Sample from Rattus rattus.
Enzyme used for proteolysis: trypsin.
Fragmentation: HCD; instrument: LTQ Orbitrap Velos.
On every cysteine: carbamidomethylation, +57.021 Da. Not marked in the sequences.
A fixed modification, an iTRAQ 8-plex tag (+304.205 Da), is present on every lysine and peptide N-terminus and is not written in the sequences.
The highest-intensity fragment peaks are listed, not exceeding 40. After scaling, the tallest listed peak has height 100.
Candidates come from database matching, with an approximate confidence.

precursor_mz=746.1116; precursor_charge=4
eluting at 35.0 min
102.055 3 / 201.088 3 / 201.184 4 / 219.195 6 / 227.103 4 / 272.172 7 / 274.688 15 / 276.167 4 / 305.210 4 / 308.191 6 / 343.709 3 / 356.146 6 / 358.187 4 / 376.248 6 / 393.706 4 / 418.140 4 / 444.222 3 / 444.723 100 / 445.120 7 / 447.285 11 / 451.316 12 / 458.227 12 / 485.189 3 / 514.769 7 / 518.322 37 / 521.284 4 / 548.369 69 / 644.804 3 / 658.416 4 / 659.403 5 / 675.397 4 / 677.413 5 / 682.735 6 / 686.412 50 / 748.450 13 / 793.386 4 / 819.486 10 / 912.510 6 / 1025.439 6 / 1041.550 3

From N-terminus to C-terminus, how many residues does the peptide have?
Residues: 22.

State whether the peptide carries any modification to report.
Yes, it is modified: oxidation on M10.

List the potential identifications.
AAAPAPEEEM(+15.99)DECEQALAAEPK (confident)

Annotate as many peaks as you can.
| m/z | ion |
|---|---|
| 102.055 | E immonium |
| 201.088 | AE internal |
| 227.103 | PE internal |
| 274.688 | y2++ |
| 305.210 | intact tag |
| 356.146 | PEE internal |
| 376.248 | b1 |
| 418.140 | CEQ internal |
| 447.285 | b2 |
| 451.316 | y1 |
| 485.189 | PEEE internal |
| 518.322 | b3 |
| 548.369 | y2 |
| 658.416 | a5 |
| 659.403 | y3-H2O |
| 677.413 | y3 |
| 686.412 | b5 |
| 748.450 | y4 |
| 819.486 | y5 |
| 912.510 | b7 |
| 1041.550 | b8 |